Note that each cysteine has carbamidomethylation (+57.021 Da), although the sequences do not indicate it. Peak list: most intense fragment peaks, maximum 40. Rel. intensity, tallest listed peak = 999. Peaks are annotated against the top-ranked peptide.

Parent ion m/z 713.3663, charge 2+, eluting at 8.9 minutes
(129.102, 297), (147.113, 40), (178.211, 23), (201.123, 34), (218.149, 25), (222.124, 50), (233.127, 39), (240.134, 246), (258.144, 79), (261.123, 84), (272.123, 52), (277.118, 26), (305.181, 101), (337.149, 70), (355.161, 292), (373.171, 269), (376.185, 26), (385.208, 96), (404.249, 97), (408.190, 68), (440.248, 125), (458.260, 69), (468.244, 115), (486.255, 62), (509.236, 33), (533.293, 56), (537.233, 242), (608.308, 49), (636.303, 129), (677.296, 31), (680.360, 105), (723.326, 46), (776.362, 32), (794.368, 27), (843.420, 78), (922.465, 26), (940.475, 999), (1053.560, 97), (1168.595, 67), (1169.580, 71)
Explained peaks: {"147.113": "y1 +K", "218.149": "y2 +A", "305.181": "y3 +S", "404.249": "y4 +V", "533.293": "y5 +E", "680.360": "y6 +F", "843.420": "y7 +Y", "940.475": "y8 +P", "1053.560": "y9 +I", "1168.595": "y10 +D", "258.144": "b2 +EK", "373.171": "b3 +D", "486.255": "b4 +I", "129.102": "y1-H2O", "201.123": "y2-NH3", "922.465": "y8-H2O", "240.134": "b2-H2O", "355.161": "b3-H2O", "468.244": "b4-H2O", "458.260": "a4", "233.127": "int PY-CO", "261.123": "int PY", "277.118": "int FE", "376.185": "int FEV", "408.190": "int PYF", "537.233": "int PYFE", "636.303": "int PYFEV"}
Peptide: EKDIPYFEVSAK - very high, 99%
PTMs: none
Elemental formula: C66H100N14O21
Calculated monoisotopic mass: 1424.7187 Da
Intensity explained: 84%
Bonds covered: 10 of 11
Neutral mass: 1424.718 Da
Residues the ladder does not order: E1-K2

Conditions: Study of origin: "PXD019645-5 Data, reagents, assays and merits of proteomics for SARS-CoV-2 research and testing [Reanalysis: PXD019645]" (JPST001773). The proteins had been digested by trypsin. The measurements were made on Orbitrap Fusion Lumos.